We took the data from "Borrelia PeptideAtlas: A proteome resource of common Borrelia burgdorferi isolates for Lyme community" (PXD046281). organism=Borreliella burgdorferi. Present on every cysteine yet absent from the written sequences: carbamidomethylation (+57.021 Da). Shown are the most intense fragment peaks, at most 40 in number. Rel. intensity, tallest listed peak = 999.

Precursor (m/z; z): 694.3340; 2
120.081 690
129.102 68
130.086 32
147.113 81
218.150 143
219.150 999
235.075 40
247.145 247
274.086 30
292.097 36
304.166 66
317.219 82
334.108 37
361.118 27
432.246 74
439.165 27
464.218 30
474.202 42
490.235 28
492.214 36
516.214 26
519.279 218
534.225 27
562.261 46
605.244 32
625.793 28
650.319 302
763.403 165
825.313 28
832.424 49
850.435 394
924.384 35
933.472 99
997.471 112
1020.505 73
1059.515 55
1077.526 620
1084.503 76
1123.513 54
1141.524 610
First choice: FVGSM(ox)SLMSDVAK
Confidence in the match: 99%
Monoisotopic mass: 1386.6523 Da; Error: +0.8 ppm; Cleavages seen: 11 of 12; Stretches of unproven order: F1-V2
Ions assigned:
imm(F)	120.081
y1-H2O	129.102
y1-NH3	130.086
y1	147.113
y2	218.150
a2	219.150
int(SM(ox))	235.075
b2	247.145
int(GSM(ox)-H2O)	274.086
int(GSM(ox))	292.097
b3	304.166
y3	317.219
int(MSD)	334.108
y4	432.246
y9-H2O++	490.235
y5	519.279
y11-H2O++	562.261
y6	650.319
y7	763.403
y8-H2O	832.424
y8	850.435
y9-CH4SO	933.472
y9	997.471
y10-CH4SO	1020.505
y11-CH4SO	1077.526
y10	1084.503
y11-H2O	1123.513
y11	1141.524